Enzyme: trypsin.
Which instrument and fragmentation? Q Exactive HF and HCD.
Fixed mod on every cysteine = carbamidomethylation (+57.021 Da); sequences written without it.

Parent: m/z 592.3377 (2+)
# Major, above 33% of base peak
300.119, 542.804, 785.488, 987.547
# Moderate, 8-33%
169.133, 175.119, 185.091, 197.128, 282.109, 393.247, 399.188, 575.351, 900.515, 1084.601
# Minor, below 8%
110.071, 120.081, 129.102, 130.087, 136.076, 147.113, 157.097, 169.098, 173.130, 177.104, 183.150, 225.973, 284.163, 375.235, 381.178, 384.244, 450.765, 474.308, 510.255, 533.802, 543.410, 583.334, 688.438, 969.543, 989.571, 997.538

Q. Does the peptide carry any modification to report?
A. No modifications to list.

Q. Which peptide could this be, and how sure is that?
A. VPSDPLTVTVR
Estimated probability: 99%

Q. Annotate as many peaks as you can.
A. 542.80 = y10^2+, 785.49 = y7, 987.55 = y9, 300.12 = internal PSD, 900.52 = y8, 169.13 = a2, 399.19 = b4, 197.13 = b2, 1084.60 = y10, 393.25 = y7^2+, 185.09 = internal PS, 575.35 = y5, 282.11 = internal PSD-H2O, 175.12 = y1, 688.44 = y6, 375.24 = y3, 157.10 = internal PS-CO, 474.31 = y4, 284.16 = b3, 583.33 = precursor-H2O^2+, 533.80 = y10-H2O^2+, 450.77 = y8^2+, 384.24 = y7-H2O^2+, 381.18 = b4-H2O, 510.26 = internal PSDPL, 969.54 = y9-H2O

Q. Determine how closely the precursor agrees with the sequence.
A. Theory gives m/z 592.3377; the error is then 0.0 ppm.

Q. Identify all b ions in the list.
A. b2, b3 and b4.